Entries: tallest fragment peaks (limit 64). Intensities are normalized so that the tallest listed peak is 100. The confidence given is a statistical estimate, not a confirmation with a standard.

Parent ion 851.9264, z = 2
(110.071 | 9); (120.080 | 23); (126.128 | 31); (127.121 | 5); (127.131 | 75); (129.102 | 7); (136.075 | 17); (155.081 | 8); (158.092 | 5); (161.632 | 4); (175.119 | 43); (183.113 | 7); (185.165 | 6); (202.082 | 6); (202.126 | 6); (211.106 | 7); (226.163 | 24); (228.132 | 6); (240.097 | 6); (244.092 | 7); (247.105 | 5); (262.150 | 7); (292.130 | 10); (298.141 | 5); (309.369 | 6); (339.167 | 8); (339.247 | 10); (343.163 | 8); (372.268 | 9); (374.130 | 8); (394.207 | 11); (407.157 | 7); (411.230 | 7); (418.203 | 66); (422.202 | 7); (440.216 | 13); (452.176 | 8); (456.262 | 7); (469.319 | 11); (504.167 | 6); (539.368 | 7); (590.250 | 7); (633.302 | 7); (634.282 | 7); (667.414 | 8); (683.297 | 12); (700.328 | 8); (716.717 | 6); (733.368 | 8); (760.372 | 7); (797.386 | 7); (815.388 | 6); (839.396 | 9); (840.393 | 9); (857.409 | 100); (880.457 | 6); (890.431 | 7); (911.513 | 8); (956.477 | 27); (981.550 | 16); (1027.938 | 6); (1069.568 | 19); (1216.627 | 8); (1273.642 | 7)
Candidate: LNDSGFIVPGLGDAGDR
Estimated confidence: secure
Mods: none
Molecular formula: C73H115N21O26
Matched intensity: 49%
Bond coverage: 10 of 16
Protein's organism: Actinosynnema pretiosum
Neutral mass: 1701.838 Da
Identified fragments:
- 120.080: imm F
- 155.081: int PG
- 158.092: y1-NH3
- 175.119: y1
- 211.106: b2-NH3
- 228.132: b2
- 244.092: int GDA
- 292.130: int SGF
- 343.163: b3
- 374.130: int NDSG
- 407.157: int DSGF
- 418.203: y4
- 440.216: int PGLGD
- 590.250: y6
- 634.282: b6
- 839.396: y9-H2O
- 840.393: y9-H2O 13C
- 857.409: y9
- 956.477: y10
- 1069.568: y11
- 1216.627: y12
- 1273.642: y13

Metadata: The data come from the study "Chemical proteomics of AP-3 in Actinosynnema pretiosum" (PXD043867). The sample is from Actinosynnema pretiosum. The study asks which proteins of the ansamitocin P-3 (AP-3) producer Actinosynnema pretiosum bind its own product. Cell lysates were photo-crosslinked with an AP-3-derived diazirine-alkyne probe (QG-YNE) or a control probe lacking AP-3 (dead-YNE), enriched on streptavidin, and compared by TMT 2-plex in three assays with different UV exposure times. The sample: strain: ATCC 31280; material: mycelium cell lysate; genotype: wild type; extract: photoaffinity probe pull-down, streptavidin enrichment; tmt mix: dead-YNE control probe (126) and QG-YNE AP-3 probe (127). Proteins were proteolysed with trypsin. Acquired on Orbitrap Fusion Lumos with HCD.